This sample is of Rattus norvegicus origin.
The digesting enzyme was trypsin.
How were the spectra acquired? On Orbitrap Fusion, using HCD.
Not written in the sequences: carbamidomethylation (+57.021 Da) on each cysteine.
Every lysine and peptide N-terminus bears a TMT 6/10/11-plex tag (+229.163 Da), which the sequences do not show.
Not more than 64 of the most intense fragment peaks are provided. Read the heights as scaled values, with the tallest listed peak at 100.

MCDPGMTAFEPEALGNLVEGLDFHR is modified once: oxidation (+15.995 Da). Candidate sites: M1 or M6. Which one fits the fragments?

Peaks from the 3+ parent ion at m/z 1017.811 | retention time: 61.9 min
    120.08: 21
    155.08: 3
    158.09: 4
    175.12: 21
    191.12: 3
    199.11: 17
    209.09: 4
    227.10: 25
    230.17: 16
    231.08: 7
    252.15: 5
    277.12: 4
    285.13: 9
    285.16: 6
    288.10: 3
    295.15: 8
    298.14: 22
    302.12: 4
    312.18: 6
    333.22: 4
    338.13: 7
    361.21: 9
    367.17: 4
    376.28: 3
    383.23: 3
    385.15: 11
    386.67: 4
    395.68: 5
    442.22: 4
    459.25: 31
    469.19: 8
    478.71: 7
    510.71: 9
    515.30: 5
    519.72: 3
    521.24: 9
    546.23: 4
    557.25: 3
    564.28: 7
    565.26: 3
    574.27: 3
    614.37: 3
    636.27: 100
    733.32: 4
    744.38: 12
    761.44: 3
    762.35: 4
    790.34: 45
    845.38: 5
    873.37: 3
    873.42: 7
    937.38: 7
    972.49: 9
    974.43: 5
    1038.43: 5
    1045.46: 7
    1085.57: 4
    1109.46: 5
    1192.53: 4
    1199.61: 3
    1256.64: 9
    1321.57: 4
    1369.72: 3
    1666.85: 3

The position is M6, as in MCDPGM(ox)TAFEPEALGNLVEGLDFHR. b2+ at 521.24, b3+ at 636.27 and b5+ at 790.34: consistent with M6, not with M1.

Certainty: 99%
Identified fragments:
120.08	imm. F
155.08	PG internal
158.09	y1-NH3+
175.12	y1+
199.11	EP-CO internal
209.09	EP-H2O internal
227.10	EP internal
230.17	tag ion
277.12	FE internal
285.13	FH internal
285.16	LGN internal
295.15	y2-NH3+
298.14	PEA internal
302.12	PGM(ox) internal
312.18	y2+
333.22	a1+
361.21	b1+
442.22	y3-NH3+
459.25	y3+
521.24	b2+
557.25	y4-NH3+
574.27	y4+
636.27	b3+
733.32	b4+
744.38	y6+
762.35	a5+
790.34	b5+
873.37	b6-CH4SO+
873.42	y7+
937.38	b6+
972.49	y8+
974.43	b7-CH4SO+
1038.43	b7+
1045.46	b8-CH4SO+
1085.57	y9+
1109.46	b8+
1192.53	b9-CH4SO+
1199.61	y10+
1256.64	y11+
1321.57	b10-CH4SO+
1369.72	y12+
1666.85	y15+